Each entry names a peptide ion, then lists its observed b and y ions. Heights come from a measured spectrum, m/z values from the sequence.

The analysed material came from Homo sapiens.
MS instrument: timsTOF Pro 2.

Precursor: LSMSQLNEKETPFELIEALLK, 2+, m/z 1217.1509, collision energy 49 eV
1172.693 / 100 = y10 | 1031.519 / 67 = b9 | 799.529 / 52 = y7 | 573.361 / 43 = y5 | 1634.773 / 42 = b14
1273.740 / 40 = y11 | 686.445 / 33 = y6 | 903.424 / 14 = b8 | 1261.609 / 12 = b11 | 1402.783 / 12 = y12

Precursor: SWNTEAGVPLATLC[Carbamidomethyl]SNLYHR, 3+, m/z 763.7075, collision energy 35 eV
388.162 / 100 = b3 | 949.431 / 91 = y7 | 951.481 / 87 = y17^2 | 1444.737 / 71 = y12 | 800.917 / 66 = y14^2
588.325 / 64 = y4 | 845.379 / 62 = b8 | 475.241 / 59 = y3 | 1008.502 / 59 = y18^2 | 674.346 / 58 = y11^2
722.872 / 58 = y12^2 | 274.119 / 50 = b2 | 836.435 / 44 = y15^2 | 702.368 / 41 = y5 | 489.209 / 38 = b4
582.285 / 35 = y9^2 | 312.178 / 34 = y2 | 789.400 / 29 = y6 | 1163.563 / 29 = y9 | 618.252 / 28 = b5
900.957 / 24 = y16^2 | 617.803 / 14 = y10^2 | 1062.515 / 13 = y8 | 395.204 / 12 = y6^2 | 1234.600 / 12 = y10

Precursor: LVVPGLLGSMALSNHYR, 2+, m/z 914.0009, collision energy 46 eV
579.386 / 100 = b6 | 676.316 / 86 = y5 | 1248.615 / 86 = y11 | 1515.774 / 69 = y14 | 475.241 / 67 = y3
692.471 / 62 = b7 | 1078.510 / 49 = y9 | 1135.531 / 48 = y10 | 991.478 / 41 = y8 | 860.437 / 36 = y7
1418.721 / 34 = y13 | 1151.686 / 27 = b12 | 789.400 / 16 = y6 | 836.524 / 15 = b9 | 589.284 / 14 = y4

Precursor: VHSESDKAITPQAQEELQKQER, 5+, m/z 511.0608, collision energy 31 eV
742.379 / 100 = y12^2 | 484.246 / 60 = b9^2 | 583.296 / 60 = b11^2 | 811.394 / 49 = b15^2 | 227.108 / 48 = b4^2
401.233 / 47 = y6^2 | 655.268 / 45 = b6 | 930.500 / 35 = y7 | 1059.543 / 35 = y8 | 629.823 / 31 = y10^2
432.220 / 24 = y3 | 801.458 / 24 = y6 | 237.135 / 23 = b2 | 1060.535 / 23 = b19^2 | 594.304 / 22 = y9^2
540.241 / 21 = b5 | 560.315 / 11 = y4 | 688.374 / 11 = y5 | 453.209 / 10 = b4 | 304.162 / 9 = y2
783.363 / 9 = b7

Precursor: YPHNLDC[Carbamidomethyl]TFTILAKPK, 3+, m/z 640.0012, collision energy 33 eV
556.382 / 100 = y5 | 625.269 / 96 = b10^2 | 443.298 / 73 = y4 | 512.225 / 36 = b4 | 740.336 / 36 = b6
1362.615 / 35 = b11 | 501.211 / 31 = b8^2 | 900.367 / 28 = b7 | 669.466 / 16 = y6 | 770.513 / 15 = y7
1148.483 / 15 = b9 | 1249.531 / 15 = b10 | 1001.415 / 14 = b8

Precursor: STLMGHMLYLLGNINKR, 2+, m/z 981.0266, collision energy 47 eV
644.384 / 100 = y5 | 701.405 / 90 = y6 | 303.214 / 87 = y2 | 927.573 / 87 = y8 | 1090.637 / 87 = y9
1147.564 / 75 = b10 | 758.332 / 72 = b7 | 1203.721 / 62 = y10 | 417.257 / 58 = y3 | 627.292 / 58 = b6
871.416 / 53 = b8 | 302.171 / 47 = b3 | 814.489 / 35 = y7 | 1334.761 / 35 = y11 | 1034.480 / 23 = b9
490.233 / 22 = b5 | 1528.842 / 17 = y13

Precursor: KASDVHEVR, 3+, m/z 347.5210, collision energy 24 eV
274.187 / 100 = y2 | 754.384 / 74 = y6 | 270.648 / 63 = y4^2 | 540.289 / 56 = y4 | 403.230 / 37 = y3
320.182 / 29 = y5^2 | 639.357 / 24 = y5

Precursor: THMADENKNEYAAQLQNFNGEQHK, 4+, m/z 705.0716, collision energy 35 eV
556.218 / 100 = b5 | 356.672 / 82 = y6^2 | 712.337 / 81 = y6 | 707.347 / 71 = y12^2 | 738.315 / 71 = b13^2
239.114 / 68 = b2 | 370.154 / 58 = b3 | 973.449 / 57 = y8 | 271.140 / 54 = y4^2 | 702.796 / 53 = b12^2
859.406 / 45 = y7 | 585.746 / 44 = b10^2 | 607.799 / 44 = y10^2 | 802.344 / 43 = b14^2 | 441.191 / 37 = b4
667.278 / 32 = b11^2 | 685.261 / 28 = b6 | 598.294 / 26 = y5 | 1101.507 / 24 = y9 | 1333.548 / 23 = b11
742.866 / 22 = y13^2 | 541.273 / 14 = y4 | 799.304 / 12 = b7

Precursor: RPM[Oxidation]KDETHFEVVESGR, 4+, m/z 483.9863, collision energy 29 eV
506.237 / 100 = b8^2 | 547.283 / 95 = y5 | 530.265 / 86 = y9^2 | 579.772 / 64 = b9^2 | 644.293 / 36 = b10^2
693.827 / 34 = b11^2 | 646.352 / 33 = y6 | 448.215 / 19 = y4 | 319.172 / 17 = y3 | 644.318 / 16 = b5

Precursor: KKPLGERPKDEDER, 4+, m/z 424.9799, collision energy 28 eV
304.162 / 100 = y2 | 548.231 / 60 = y4 | 663.258 / 59 = y5 | 522.757 / 56 = y8^2 | 419.188 / 49 = y3
720.857 / 48 = y12^2 | 615.789 / 43 = y10^2 | 587.278 / 42 = y9^2 | 888.406 / 10 = y7 | 809.499 / 10 = b7
672.331 / 9 = y11^2

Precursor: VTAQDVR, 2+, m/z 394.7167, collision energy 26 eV
588.310 / 100 = y5 | 689.358 / 50 = y6 | 517.273 / 49 = y4 | 274.187 / 31 = y2 | 389.214 / 14 = y3
515.246 / 4 = b5

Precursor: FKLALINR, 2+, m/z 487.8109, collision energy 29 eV
699.451 / 100 = y6 | 586.367 / 93 = y5 | 515.330 / 36 = y4 | 389.255 / 34 = b3 | 276.171 / 26 = b2
289.162 / 22 = y2 | 402.246 / 15 = y3 | 573.376 / 9 = b5 | 827.546 / 3 = y7